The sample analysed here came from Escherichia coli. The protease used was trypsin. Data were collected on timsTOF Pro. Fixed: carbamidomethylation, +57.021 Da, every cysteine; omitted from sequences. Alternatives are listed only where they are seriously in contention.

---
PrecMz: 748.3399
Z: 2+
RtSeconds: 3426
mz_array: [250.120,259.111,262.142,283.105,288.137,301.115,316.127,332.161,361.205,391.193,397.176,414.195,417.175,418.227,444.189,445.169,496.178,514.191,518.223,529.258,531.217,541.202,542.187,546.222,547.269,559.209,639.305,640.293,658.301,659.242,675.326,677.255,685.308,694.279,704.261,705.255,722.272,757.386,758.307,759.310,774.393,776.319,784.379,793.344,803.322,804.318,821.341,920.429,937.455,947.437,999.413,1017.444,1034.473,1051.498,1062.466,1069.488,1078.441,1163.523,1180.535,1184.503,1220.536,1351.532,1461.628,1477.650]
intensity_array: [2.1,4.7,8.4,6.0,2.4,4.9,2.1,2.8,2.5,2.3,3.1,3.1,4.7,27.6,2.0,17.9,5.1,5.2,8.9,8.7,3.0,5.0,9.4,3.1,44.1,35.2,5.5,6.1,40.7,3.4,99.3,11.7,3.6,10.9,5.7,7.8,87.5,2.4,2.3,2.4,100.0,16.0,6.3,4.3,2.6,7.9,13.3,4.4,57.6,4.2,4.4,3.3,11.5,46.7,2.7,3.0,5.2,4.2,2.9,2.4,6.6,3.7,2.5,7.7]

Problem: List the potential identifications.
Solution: {"[-17.0265]-QFGENYVQEGVDK": "99%"}

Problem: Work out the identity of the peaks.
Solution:
774.39  y7
675.33  y6
722.27  b6
937.46  y8
1051.50  y9
547.27  y5
658.30  y6-NH3
559.21  b5
418.23  y4
445.17  b4
821.34  b7
1034.47  y9-NH3
694.28  a6
542.19  b5-NH3
529.26  y5-H2O
804.32  b7-NH3
1220.54  y11-NH3
704.26  b6-H2O
1078.44  b9
541.20  b5-H2O
301.12  internal-GEN
417.18  a4
920.43  y8-NH3
793.34  a7
1163.52  y10-NH3
414.20  internal-VQEG
531.22  a5
1180.54  y10
361.21  y3
391.19  internal-YVQ
316.13  b3